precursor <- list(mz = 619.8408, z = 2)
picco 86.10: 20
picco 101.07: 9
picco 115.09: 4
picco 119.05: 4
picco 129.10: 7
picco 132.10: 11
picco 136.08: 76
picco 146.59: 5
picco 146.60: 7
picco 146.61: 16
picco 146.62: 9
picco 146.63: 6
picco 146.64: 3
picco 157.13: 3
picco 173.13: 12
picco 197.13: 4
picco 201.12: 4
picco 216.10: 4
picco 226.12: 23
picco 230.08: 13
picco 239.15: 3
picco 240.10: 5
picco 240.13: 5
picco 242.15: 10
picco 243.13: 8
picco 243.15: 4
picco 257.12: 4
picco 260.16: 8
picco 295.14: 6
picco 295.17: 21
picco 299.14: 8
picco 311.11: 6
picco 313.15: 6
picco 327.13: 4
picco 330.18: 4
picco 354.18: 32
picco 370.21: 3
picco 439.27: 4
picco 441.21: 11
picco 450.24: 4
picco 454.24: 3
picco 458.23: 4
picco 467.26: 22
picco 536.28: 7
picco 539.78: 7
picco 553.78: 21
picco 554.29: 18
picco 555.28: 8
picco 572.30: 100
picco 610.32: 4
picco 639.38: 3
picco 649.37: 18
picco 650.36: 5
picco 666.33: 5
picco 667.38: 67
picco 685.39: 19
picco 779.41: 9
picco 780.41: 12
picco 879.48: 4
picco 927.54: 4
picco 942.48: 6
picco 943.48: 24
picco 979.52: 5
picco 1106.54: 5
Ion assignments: {"y1 +L": 132.10, "y2 +Q": 260.16, "y5 +PSQ": 572.30, "y6 +L": 685.39, "b2 +SL": 201.12, "b6": 667.38, "b9 +PSQ": 979.52, "y2-H2O": 242.15, "y2-NH3": 243.13, "y3-H2O": 370.21, "y4-NH3": 458.23, "y5-NH3": 555.28, "b5-H2O": 536.28, "b6-H2O": 649.37, "a2": 173.13, "a6": 639.38, "int. SQ": 216.10, "int. PQ": 226.12, "int. QQ": 257.12, "int. PSQ-H2O": 295.14, "int. PSQ": 313.15, "int. PQQ": 354.18, "int. PSQQ": 441.21, "int. LPQQ": 467.26, "imm. L/I": 86.10, "imm. Q": 101.07}
Best hit: SLPQQLPSQQL
Confidence: confident
Matched intensity: 55%
Bond coverage: 5 of 10

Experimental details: The sample analysed here came from Homo sapiens. The sample: run type: fraction series; strain: SK-N-MC expressing HLA-A*02:01; material: cells; health: Ewing sarcoma; treatment: interferon gamma; dose: 100 IU/mL; time: 24 h; extract: HLA class I peptides (bb7.2 immunoprecipitation); fraction: 7. Enzyme field: none; sample not digested. The measurements used Orbitrap Fusion as the mass spectrometer and HCD for fragmentation.